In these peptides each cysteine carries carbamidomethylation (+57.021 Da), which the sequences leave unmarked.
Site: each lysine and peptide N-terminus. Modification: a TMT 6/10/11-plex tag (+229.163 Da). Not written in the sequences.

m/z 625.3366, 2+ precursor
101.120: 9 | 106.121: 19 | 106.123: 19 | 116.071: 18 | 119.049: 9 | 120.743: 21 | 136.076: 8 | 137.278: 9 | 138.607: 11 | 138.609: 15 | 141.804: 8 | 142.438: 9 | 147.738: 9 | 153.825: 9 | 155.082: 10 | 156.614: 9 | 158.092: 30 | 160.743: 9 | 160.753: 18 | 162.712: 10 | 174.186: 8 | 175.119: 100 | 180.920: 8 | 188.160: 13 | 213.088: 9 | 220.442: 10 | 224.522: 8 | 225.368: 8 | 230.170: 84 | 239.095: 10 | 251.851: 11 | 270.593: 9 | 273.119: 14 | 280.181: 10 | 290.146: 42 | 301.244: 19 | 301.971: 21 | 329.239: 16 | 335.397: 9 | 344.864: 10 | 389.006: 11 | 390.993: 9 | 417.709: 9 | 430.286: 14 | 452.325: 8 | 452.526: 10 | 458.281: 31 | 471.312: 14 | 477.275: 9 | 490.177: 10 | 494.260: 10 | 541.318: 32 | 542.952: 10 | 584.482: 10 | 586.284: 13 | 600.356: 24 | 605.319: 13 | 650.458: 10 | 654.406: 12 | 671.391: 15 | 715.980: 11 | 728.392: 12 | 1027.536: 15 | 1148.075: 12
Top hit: VEM(ox)LLEDR
Estimated confidence: good, 95%
Alternative assignments: n/a
Modifications: oxidation on M3
Formula: C50[13C]4H93N12[15N]O18S
Monoisotopic mass: 1248.6587 Da
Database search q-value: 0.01
Residues the ladder does not order: L4-E6
Peak assignments: 158.092 y1-NH3 | 175.119 y1 | 230.170 cleaved tag | 273.119 y2-NH3 | 290.146 y2 | 301.244 a1 | 329.239 b1 | 430.286 a2 | 458.281 b2 | 541.318 b3-CH4SO | 605.319 b3 | 654.406 b4-CH4SO | 728.392 y6-CH4SO

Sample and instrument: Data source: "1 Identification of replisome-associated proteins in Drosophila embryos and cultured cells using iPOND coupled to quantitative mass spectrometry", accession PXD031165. The sample material stems from Drosophila melanogaster. Conditions of this sample: material: whole embryos; time: 3-5 h after egg laying (post-MZT); extract: iPOND streptavidin pull-down of EdU-labelled nascent chromatin; multiplexed conditions: EdU pulse and thymidine chase replicates. The peptides come from proteins digested with trypsin. The method of fragmentation was HCD.